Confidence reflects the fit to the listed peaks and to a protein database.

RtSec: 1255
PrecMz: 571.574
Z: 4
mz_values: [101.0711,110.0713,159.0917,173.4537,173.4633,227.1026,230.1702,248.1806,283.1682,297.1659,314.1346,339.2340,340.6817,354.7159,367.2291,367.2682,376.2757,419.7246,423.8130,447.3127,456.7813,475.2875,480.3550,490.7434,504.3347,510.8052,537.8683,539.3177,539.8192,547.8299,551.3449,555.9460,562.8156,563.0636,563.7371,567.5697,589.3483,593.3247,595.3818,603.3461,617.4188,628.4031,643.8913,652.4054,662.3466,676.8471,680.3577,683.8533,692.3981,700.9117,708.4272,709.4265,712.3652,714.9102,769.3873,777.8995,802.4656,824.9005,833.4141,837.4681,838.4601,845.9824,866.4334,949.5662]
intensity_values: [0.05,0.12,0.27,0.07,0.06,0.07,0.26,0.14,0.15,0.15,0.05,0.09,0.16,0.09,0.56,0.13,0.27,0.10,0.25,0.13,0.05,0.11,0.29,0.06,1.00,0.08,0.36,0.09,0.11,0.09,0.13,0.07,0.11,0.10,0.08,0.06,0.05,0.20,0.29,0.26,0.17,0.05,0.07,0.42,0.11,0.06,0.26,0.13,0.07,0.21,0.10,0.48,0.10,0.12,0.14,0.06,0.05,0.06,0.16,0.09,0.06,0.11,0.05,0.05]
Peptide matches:
#1 [+229.1629]-HPESWNNDDILK[+229.1629]K[+229.1629]	99%
Formula: C94[13C]12H166N23[15N]3O29; Share of listed intensity explained: 55%; Backbone bonds with an ion: 11 of 12; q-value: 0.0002; Protein's organism: Homo sapiens; Precursor neutral mass: 2282.267 Da; Residues whose order the peaks leave open: P2-E3
Assignments: Imm-H at 110.0713 | Imm-W at 159.0917 | int PE at 227.1026 | cleaved tag at 230.1702 | b3 2+ at 297.1659 | int PES at 314.1346 | a1 at 339.2340 | b4 2+ at 340.6817 | b1 at 367.2291 | y2 2+ at 367.2682 | y1 at 376.2757 | y3 2+ at 423.8130 | y4 2+ at 480.3550 | b6 2+ at 490.7434 | y5 2+ at 537.8683 | b3 at 593.3247 | y6 2+ at 595.3818 | y7-NH3 2+ at 643.8913 | y7 2+ at 652.4054 | b4-H2O at 662.3466 | b4 at 680.3577 | y8-NH3 2+ at 700.9117 | y8 2+ at 709.4265 | y9 2+ at 802.4656 | y10-NH3 2+ at 837.4681 | y10 2+ at 845.9824 | b5 at 866.4334

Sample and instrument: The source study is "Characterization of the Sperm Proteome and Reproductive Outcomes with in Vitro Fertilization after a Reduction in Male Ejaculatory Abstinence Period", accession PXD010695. The biological source of the sample is Homo sapiens. Experimental condition: material: sperm from semen; clinical group: normal. Enzymatic digestion was performed using trypsin. Fragmentation by HCD; spectra measured on Orbitrap Fusion.